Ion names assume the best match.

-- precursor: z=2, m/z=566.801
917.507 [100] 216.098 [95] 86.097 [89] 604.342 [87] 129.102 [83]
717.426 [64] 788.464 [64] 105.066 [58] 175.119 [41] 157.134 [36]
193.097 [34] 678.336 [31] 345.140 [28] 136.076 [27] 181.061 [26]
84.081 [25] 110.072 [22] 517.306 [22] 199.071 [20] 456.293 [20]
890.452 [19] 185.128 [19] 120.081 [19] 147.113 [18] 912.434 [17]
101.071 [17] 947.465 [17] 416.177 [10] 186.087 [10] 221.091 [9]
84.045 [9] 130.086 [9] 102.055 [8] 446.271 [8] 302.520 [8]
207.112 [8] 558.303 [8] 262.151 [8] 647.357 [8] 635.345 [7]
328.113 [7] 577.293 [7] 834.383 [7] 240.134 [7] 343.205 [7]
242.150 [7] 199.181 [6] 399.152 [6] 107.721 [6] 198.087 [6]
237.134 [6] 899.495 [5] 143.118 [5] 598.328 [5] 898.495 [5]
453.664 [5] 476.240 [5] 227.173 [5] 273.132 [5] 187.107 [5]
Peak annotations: 175.119 is y1, 262.151 is y2, 446.271 is y4, 517.306 is y5, 604.342 is y6, 717.426 is y7, 788.464 is y8, 917.507 is y9, 216.098 is b2, 345.140 is b3, 416.177 is b4, 899.495 is y9-H2O, 198.087 is b2-H2O, 199.071 is b2-NH3, 328.113 is b3-NH3, 399.152 is b4-NH3, 157.134 is internal AL-CO, 185.128 is internal AL, 84.045 is immonium E-H2O, 86.097 is immonium L/I, 101.071 is immonium Q, 102.055 is immonium E
ID: SQEALSAAISR
Est. probability: 0.99
Theoretical neutral mass: 1131.5884 Da
Matched intensity: 57%
Cleavages seen: 8 of 10
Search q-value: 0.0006
Order not fixed by the main ion series: S1-Q2, A8-I9

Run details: Sample source (organism): Frankia alni. Conditions of this sample: strain: ACN14a. Proteins were subjected to digestion with trypsin. Acquisition was done on Q Exactive HF.